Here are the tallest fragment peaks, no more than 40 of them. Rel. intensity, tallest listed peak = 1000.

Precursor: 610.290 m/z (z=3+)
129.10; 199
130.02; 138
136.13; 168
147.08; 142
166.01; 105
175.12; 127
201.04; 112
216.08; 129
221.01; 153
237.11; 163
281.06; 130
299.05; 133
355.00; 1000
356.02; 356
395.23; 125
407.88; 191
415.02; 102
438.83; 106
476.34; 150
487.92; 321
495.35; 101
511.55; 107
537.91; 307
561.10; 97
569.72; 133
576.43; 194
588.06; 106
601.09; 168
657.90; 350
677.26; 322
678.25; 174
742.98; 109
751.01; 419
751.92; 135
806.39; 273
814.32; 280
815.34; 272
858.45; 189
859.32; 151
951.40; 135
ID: LSQWYEAHHGSLNMR (confidence 0.55); else LSQWYEAHHAGLNM[Oxidation]R (confidence 0.35)
Observed mass: 1827.848 Da
Matched peaks under the best match:
136.13,imm. Y
175.12,y1
201.04,b2
407.88,y7²⁺
476.34,y8²⁺
511.55,y9²⁺
576.43,y10²⁺
657.90,y11²⁺
677.26,y6
751.01,y12²⁺
814.32,y7
858.45,y14²⁺
951.40,y8

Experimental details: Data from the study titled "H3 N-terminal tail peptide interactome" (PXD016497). The sample was taken from Xenopus laevis. Experimental condition: material: egg extract; extract: biotinylated H3.3 N-terminal tail peptide pull-down, streptavidin beads. Digest: trypsin. Spectra were acquired by HCD fragmentation; the instrument was Orbitrap Fusion. The fragment scans are low resolution (about ±0.5 m/z).